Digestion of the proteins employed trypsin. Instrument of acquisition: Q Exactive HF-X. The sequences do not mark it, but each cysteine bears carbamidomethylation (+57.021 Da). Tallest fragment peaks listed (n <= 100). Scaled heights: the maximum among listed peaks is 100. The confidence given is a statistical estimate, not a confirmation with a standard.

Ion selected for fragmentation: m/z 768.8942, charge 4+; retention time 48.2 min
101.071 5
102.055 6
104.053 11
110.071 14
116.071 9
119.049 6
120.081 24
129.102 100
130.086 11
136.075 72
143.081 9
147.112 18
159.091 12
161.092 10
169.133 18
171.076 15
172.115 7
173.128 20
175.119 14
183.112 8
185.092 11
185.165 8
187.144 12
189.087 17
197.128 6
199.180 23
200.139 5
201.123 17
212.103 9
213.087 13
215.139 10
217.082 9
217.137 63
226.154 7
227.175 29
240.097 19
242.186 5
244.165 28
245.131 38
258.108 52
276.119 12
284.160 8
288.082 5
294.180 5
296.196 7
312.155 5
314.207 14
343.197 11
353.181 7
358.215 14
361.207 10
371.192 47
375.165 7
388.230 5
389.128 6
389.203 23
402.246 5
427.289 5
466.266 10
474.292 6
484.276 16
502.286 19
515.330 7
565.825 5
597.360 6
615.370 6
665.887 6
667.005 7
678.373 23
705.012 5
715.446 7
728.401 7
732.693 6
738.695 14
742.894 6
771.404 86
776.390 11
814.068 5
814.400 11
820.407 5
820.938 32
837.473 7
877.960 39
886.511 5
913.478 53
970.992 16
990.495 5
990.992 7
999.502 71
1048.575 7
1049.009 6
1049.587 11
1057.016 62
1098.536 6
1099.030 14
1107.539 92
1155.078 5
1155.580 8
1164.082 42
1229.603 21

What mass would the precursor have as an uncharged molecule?
Take the m/z, subtract 1.00728, multiply what remains by 4, and you get 3071.548 Da.

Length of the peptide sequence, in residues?
Residues: 28.

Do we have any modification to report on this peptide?
No, none.

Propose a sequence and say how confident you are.
STSIIIMLTDGDANVGESRPEKIQENVR
Match confidence: 99%
Other possibilities: n/a

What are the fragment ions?
y20^2 1107.539 | y13^2 771.404 | y18^2 999.502 | int. IM-CO 217.137 | y19^2 1057.016 | y16^2 913.478 | b3-H2O 258.108 | b4-H2O 371.192 | y21^2 1164.082 | y15^2 877.960 | int. IM 245.131 | y14^2 820.938 | int. II 227.175 | b4 389.203 | int. II-CO 199.180 | y11^2 678.373 | y22^2 1229.603 | int. SI-CO 173.128 | b5 502.286 | b2 189.087 | int. SI 201.123 | y17^2 970.992 | b5-H2O 484.276 | b2-H2O 171.076 | y20-NH3^2 1099.030 | int. IIM 358.215 | y1 175.119 | y20^3 738.695 | int. SII 314.207 | int. LT-CO 187.144 | b3 276.119 | y21^3 776.390 | imm. M 104.053 | int. LT 215.139 | a4 361.207 | a2 161.092 | int. TD 217.082 | y21-H2O^2 M+1 1155.580 | int. SI-H2O 183.112 | b7-H2O 728.401 | y18-NH3^2 990.992 | int. SII-H2O 296.196 | a5 474.292 | int. TDGD 389.128 | imm. E 102.055 | y20-H2O^2 1098.536 | b6-H2O 597.360 | int. LT-H2O 197.128 | y12^2 742.894 | b6 615.370 | y7 886.511 | int. DGD 288.082 | imm. Q 101.071 | int. SIII 427.289 | y19^3 705.012 | y21-H2O^2 1155.078 | y18-H2O^2 990.495 | y3 388.230 | int. KI 242.186

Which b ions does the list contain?
b2, b3, b4, b5 and b6.